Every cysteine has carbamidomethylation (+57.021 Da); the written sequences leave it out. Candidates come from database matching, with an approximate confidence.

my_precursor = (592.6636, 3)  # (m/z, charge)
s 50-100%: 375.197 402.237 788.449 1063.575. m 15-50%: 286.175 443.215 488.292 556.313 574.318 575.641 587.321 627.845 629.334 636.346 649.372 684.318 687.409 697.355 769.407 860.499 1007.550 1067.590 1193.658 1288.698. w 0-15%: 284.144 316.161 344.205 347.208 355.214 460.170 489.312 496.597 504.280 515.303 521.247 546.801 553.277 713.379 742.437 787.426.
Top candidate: NFLIPQGFATLATPSAK
How sure: good, 90%
Alternatives: none in contention
Modifications: none; Formula: C83H130N20O23; Calculated mass: 1774.9618 Da; Precursor error: +4.0 ppm; Protein match: Large ribosomal subunit protein bL9 (rplI, A5FE75); Position in protein: 28-44; Protein's organism: Flavobacterium johnsoniae; Measured neutral mass: 1774.969 Da
Assigned peaks: 286.175 (internal ATL), 344.205 (y7^2), 347.208 (a3), 375.197 (b3), 402.237 (y4), 488.292 (b4), 556.313 (y6-18), 574.318 (y6), 587.321 (y12-18^2), 636.346 (y13-17^2), 687.409 (y7), 788.449 (y8), 1063.575 (y11), 1288.698 (y13)

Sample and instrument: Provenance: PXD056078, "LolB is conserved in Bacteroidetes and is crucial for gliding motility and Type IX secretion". Taxonomy: Flavobacterium johnsoniae. The protease here was trypsin. The mass spectrometer was timsTOF Pro.